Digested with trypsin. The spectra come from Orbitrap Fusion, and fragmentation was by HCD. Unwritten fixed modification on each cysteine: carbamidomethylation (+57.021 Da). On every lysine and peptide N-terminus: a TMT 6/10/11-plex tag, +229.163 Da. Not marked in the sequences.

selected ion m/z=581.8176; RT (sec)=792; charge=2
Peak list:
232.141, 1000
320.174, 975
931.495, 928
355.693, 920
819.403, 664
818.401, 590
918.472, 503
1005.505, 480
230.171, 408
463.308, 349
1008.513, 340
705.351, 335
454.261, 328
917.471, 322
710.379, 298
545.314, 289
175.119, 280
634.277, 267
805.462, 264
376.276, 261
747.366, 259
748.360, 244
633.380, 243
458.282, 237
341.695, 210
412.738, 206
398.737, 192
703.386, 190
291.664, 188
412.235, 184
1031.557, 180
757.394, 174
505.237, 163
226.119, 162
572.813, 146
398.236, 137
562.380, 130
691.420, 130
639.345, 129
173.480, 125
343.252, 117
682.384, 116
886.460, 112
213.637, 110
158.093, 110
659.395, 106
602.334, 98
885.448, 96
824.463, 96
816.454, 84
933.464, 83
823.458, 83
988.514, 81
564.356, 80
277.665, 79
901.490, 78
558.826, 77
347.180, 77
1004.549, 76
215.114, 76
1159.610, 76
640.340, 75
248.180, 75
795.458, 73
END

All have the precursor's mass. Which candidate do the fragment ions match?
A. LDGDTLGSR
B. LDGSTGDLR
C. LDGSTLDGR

C: LDGSTLDGR. Tally of matched b and y ions: 6 for A, 7 for B and 9 for C.

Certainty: very strong
Peak identities: 175.119 = y1, 232.141 = y2, 705.351 = y7, 343.252 = b1, 458.282 = b2, 602.334 = b4, 703.386 = b5, 931.495 = b7, 988.514 = b8, 158.093 = y1-NH3, 215.114 = y2-NH3, 572.813 = precursor-H2O^2, 230.171 = cleaved tag
Looks chimeric with: SHQGAIVAIENSER/3 at m/z 580.65, with 454.261 = b2, 505.237 = y4, 634.277 = y5, 639.345 = b4, 710.379 = b5, 747.366 = y6, 818.401 = y7, 823.458 = b6, 917.471 = y8